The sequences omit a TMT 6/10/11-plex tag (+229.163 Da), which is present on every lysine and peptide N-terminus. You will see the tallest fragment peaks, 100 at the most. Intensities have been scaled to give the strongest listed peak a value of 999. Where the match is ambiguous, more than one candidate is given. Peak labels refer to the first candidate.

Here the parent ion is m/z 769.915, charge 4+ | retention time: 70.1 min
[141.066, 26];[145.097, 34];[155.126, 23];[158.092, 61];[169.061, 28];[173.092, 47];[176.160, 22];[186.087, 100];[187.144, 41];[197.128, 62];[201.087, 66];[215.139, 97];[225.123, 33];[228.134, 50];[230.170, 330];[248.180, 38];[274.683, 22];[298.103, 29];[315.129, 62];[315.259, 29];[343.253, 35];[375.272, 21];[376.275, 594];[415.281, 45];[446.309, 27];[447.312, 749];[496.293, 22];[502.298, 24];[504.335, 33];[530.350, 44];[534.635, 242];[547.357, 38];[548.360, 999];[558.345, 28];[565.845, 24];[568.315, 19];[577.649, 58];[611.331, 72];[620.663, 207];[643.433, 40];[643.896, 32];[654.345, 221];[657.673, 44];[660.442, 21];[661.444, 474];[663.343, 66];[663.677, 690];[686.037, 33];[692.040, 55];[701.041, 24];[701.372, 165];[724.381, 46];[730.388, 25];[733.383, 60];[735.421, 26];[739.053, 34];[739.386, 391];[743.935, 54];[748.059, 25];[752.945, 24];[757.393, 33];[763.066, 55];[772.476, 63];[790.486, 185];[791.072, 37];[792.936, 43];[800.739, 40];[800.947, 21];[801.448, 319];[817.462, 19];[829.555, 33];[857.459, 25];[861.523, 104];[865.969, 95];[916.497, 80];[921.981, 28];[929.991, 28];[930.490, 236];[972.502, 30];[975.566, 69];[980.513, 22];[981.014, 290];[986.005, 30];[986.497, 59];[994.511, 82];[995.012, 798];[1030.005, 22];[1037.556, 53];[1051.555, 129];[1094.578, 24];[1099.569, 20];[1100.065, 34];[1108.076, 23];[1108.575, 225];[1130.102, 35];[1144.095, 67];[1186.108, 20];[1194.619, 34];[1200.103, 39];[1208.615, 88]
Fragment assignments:
376.275: y1 +K
447.312: y2 +A
548.360: y3 +T
274.683: y3++
661.444: y4 +L
790.486: y5 +E
861.523: y6 +A
975.566: y7 +N
343.253: b1 +I
829.555: b3 +KE
415.281: b3++
565.845: b6++ +ATE
643.896: b7++ +R
743.935: b9++ +AE
496.293: b9+++
801.448: b10++ +D
534.635: b10+++
865.969: b11++ +E
577.649: b11+++
930.490: b12++ +E
620.663: b12+++
995.012: b13++ +E
663.677: b13+++
1051.555: b14++ +I
701.372: b14+++
1108.575: b15++ +N
739.386: b15+++
1144.095: b16++ +A
763.066: b16+++
1208.615: b17++ +E
530.350: y3-H2O
643.433: y4-H2O
772.476: y5-H2O
1030.005: y16-NH3++
735.421: b9-NH3++
792.936: b10-NH3++
857.459: b11-NH3++
921.981: b12-NH3++
986.005: b13-H2O++
986.497: b13-NH3++
1099.569: b15-H2O++
1100.065: b15-NH3++
1200.103: b17-NH3++
315.259: a1
145.097: AT-CO internal
158.092: NA-CO internal
173.092: AT internal
186.087: NA internal
187.144: LT-CO internal
197.128: LT-H2O internal
201.087: EA internal
215.139: LT internal
228.134: IN internal
315.129: NAE internal
558.345: KEA internal
230.170: whole tag
Hits:
1. IKEATERAEDEEEINAELTAK: 99%
Mods: only the fixed ones; Calculated monoisotopic mass: 3075.6544 Da; Intensity explained: 81%; Bond coverage: 16 of 20; Source protein: Myosin-1 (MYH1, Q8MJV0)

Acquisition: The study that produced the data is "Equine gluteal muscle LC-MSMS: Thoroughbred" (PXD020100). Origin (species): Equus caballus. Sample details: strain: Thoroughbred; material: gluteus medius muscle; mixed groups: 5 RER-susceptible and 5 control horses in one TMT11 multiplex. Peptides were generated by digestion with trypsin. Instrument of acquisition: Q Exactive HF.